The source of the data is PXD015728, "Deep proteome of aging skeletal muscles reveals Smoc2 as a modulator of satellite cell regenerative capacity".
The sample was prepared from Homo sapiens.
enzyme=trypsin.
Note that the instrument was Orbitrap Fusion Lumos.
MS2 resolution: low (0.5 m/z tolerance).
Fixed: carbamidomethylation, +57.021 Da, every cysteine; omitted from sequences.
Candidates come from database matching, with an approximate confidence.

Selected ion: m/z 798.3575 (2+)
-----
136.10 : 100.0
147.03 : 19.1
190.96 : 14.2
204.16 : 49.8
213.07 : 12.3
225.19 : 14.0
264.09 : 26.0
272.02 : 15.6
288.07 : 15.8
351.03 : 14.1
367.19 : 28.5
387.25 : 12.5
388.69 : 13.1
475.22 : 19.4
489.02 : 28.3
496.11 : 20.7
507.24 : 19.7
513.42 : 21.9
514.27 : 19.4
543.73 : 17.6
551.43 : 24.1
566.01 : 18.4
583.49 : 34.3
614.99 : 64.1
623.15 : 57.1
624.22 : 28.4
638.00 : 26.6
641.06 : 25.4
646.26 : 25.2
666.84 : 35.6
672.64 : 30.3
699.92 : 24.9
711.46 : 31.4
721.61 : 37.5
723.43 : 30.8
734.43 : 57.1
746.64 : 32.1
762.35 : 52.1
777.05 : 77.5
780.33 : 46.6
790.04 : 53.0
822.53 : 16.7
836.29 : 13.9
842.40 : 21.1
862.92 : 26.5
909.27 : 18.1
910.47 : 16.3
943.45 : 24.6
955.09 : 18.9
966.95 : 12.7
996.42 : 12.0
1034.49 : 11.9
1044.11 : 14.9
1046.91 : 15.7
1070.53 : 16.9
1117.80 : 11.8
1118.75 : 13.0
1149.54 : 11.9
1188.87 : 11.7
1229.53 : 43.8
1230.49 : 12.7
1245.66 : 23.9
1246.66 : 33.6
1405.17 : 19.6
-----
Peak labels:
- 147.03: y1
- 204.16: y2
- 367.19: y3
- 496.11: y4
- 1245.66: y10
- 623.15: y10++
- 666.84: y11++
- 264.09: b2
- 351.03: b3
- 842.40: b7
- 1229.53: b10
- 943.45: a8
- 136.10: immonium Y
- 1230.49: b10 M+1
Ranking:
1. [+43.0058]-GYSPTHREEEYGK | highly likely, 85%
Modifications: carbamylation on the N-terminus; Chemical formula: C68H98N20O25; Theoretical neutral mass: 1594.7012 Da; Share of listed intensity explained: 28%; Backbone bonds with an ion: 7 of 12; Stretches of unproven order: G1-Y2, P4-R7